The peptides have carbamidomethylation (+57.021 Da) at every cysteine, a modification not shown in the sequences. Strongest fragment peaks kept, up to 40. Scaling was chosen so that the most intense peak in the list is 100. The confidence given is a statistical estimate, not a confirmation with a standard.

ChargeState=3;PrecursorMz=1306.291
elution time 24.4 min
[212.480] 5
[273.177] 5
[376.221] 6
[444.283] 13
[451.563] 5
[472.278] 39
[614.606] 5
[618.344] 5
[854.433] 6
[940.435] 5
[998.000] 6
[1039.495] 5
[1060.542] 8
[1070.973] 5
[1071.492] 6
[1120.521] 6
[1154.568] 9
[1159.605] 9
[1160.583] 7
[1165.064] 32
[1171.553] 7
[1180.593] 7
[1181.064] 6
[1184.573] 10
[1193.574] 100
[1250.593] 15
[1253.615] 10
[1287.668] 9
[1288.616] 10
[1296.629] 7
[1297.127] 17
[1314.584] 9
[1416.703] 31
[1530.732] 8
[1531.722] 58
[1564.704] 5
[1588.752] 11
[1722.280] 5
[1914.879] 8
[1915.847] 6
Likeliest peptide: SLEKEYSENFPLNEISNNSFDWLNFYQEKFGK (tentative, 60%)
Observed mass: 3915.851 Da
Peak assignments:
[212.480] 5 = unassigned
[273.177] 5 = unassigned
[376.221] 6 = unassigned
[444.283] 13 = unassigned
[451.563] 5 = unassigned
[472.278] 39 = unassigned
[614.606] 5 = unassigned
[618.344] 5 = unassigned
[854.433] 6 = unassigned
[940.435] 5 = unassigned
[998.000] 6 = unassigned
[1039.495] 5 = unassigned
[1060.542] 8 = unassigned
[1070.973] 5 = unassigned
[1071.492] 6 = unassigned
[1120.521] 6 = unassigned
[1154.568] 9 = unassigned
[1159.605] 9 = unassigned
[1160.583] 7 = y9
[1165.064] 32 = unassigned
[1171.553] 7 = unassigned
[1180.593] 7 = unassigned
[1181.064] 6 = unassigned
[1184.573] 10 = unassigned
[1193.574] 100 = unassigned
[1250.593] 15 = unassigned
[1253.615] 10 = unassigned
[1287.668] 9 = unassigned
[1288.616] 10 = y21-NH3++
[1296.629] 7 = unassigned
[1297.127] 17 = y21++
[1314.584] 9 = unassigned
[1416.703] 31 = unassigned
[1530.732] 8 = unassigned
[1531.722] 58 = y25-H2O++
[1564.704] 5 = unassigned
[1588.752] 11 = unassigned
[1722.280] 5 = unassigned
[1914.879] 8 = unassigned
[1915.847] 6 = unassigned

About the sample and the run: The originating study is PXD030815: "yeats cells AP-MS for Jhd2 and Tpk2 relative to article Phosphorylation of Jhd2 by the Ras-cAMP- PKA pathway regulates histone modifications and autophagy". Taxon: Saccharomyces cerevisiae. Experimental condition: material: affinity-purified protein complexes from cell lysate; medium: YPD rich medium; time: grown to OD600 1.0; extract: anti-FLAG or IgG bead affinity purification, on-bead trypsin digest. The digesting enzyme was trypsin. These are HCD spectra acquired on Q Exactive HF.